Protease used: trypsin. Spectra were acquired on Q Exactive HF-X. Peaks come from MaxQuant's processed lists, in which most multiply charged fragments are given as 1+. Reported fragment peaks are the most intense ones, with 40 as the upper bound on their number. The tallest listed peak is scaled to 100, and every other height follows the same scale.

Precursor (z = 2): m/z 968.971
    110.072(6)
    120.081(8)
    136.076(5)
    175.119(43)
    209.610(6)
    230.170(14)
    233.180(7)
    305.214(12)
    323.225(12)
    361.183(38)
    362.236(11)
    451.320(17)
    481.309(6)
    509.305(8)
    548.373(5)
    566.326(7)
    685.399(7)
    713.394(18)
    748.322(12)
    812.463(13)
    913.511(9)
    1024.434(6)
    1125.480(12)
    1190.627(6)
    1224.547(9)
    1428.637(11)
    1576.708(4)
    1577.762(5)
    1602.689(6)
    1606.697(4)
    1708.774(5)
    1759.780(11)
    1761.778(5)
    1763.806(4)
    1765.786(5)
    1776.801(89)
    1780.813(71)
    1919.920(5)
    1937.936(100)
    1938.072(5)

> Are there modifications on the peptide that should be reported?
Yes. To report: a TMTpro tag on the N-terminus.

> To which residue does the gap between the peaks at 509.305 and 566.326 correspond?
Spacing 57.021 -> glycine (G), residue mass 57.021.

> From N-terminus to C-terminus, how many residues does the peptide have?
It has 15 residues.

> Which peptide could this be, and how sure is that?
(tmtpro)-GFGFVTFENSADADR
Certainty: very high
Next best: none in contention

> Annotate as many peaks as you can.
  120.081 immonium F
  175.119 y1
  305.214 whole tag
  361.183 y3
  362.236 b1
  481.309 a2
  509.305 b2
  566.326 b3
  685.399 a4
  713.394 b4
  748.322 y7
  812.463 b5
  913.511 b6
  1024.434 y9
  1125.480 y10
  1224.547 y11
  1428.637 y13

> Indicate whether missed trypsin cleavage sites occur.
None were missed.

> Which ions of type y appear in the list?
y1, y3, y7, y9, y10, y11 and y13.